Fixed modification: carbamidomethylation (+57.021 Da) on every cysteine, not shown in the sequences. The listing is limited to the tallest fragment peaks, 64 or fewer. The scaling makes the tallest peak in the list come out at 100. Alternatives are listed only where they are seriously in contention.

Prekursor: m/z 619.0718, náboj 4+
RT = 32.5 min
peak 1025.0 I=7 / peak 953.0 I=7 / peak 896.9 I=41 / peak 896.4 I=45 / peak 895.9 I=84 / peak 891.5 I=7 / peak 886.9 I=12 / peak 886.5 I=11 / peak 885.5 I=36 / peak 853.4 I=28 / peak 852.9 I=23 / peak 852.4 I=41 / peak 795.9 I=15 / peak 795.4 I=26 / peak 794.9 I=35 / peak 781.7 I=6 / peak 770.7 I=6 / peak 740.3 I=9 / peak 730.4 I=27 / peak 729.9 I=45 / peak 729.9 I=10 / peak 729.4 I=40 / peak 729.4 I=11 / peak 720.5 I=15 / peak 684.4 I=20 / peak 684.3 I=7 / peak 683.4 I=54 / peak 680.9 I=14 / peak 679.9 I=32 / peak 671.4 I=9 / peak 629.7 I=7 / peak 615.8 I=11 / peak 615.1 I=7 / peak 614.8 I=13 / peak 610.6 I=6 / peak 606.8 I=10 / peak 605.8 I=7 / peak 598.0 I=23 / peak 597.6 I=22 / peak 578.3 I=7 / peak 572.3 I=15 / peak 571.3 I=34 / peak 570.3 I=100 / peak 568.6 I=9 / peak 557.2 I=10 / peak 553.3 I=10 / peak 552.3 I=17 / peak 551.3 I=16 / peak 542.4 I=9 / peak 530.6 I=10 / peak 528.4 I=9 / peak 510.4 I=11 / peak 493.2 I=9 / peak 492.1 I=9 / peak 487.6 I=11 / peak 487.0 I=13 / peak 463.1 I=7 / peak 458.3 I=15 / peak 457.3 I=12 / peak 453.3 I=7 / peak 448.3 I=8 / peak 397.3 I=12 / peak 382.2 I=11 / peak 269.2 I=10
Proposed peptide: KNVDLLSDMVQEHDEPILKHL (0.99)
Elemental formula: C108H177N29O35S
Monoisotopic mass: 2472.2683 Da
Mass error: -4.1 ppm
Share of listed intensity explained: 51%
Cleavages seen: 12 of 20
Organism: Homo sapiens
Interpreted peaks:
- 269.2: y2
- 397.3: y3
- 457.3: b4
- 510.4: y4
- 530.6: y13+++
- 551.3: y9++
- 552.3: b5-H2O
- 570.3: b5
- 571.3: b5 13C
- 598.0: y15+++
- 614.8: precursor-H2O++++
- 679.9: y11++
- 683.4: b6
- 684.3: b6 13C
- 720.5: y6
- 729.4: y12++
- 794.9: y13++
- 852.4: y14++
- 885.5: b8
- 886.5: b8 13C
- 895.9: y15++
- 953.0: y16++

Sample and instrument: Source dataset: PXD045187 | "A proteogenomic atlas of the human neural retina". The sample was taken from Homo sapiens. Conditions of this sample: material: neural retina; clinical group: healthy (no visual impairment). Proteolytic enzyme: chymotrypsin. The measurements were made on timsTOF Pro 2. Fragment tolerance: 0.5 m/z.